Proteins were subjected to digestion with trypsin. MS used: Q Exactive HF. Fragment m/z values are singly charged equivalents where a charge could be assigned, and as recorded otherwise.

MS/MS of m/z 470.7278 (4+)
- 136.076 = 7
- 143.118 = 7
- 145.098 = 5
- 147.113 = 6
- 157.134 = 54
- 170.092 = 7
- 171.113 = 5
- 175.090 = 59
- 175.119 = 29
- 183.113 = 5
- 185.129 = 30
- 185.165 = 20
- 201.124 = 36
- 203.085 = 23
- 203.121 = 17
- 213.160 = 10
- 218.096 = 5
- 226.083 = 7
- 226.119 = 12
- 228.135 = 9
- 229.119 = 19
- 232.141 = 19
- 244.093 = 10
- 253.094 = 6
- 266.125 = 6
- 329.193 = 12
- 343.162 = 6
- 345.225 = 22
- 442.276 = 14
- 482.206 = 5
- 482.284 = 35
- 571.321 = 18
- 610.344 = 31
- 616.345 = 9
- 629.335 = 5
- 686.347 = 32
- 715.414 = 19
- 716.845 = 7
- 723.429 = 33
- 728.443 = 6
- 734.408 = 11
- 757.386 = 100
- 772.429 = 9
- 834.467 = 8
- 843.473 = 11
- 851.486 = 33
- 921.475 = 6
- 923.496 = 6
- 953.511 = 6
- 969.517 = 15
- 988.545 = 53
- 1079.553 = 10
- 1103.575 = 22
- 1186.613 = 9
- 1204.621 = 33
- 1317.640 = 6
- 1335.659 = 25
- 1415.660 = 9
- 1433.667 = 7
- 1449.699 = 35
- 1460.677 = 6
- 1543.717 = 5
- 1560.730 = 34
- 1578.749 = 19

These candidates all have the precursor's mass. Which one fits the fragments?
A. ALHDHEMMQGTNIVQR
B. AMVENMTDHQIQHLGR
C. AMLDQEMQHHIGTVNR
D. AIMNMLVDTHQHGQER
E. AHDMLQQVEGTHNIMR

B fits best. Counting the matched b and y ions gives 2 for A, 14 for B, 3 for C, 2 for D and 1 for E.

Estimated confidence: 0.99
Ions assigned: 175.119 -> y1, 232.141 -> y2, 345.225 -> y3, 482.284 -> y4, 610.344 -> y5, 723.429 -> y6, 851.486 -> y7, 988.545 -> y8, 1103.575 -> y9, 1204.621 -> y10, 1335.659 -> y11, 1449.699 -> y12, 1578.749 -> y13, 203.085 -> b2, 834.467 -> y7-NH3, 1186.613 -> y10-H2O, 1317.640 -> y11-H2O, 716.845 -> y12-NH3^2+, 1560.730 -> y13-H2O, 175.090 -> a2, 143.118 -> int(LG-CO), 171.113 -> int(LG), 201.124 -> int(VE-CO), 226.083 -> int(EN-H2O), 229.119 -> int(VE), 244.093 -> int(EN), 253.094 -> int(DH), 266.125 -> int(HQ), 343.162 -> int(VEN)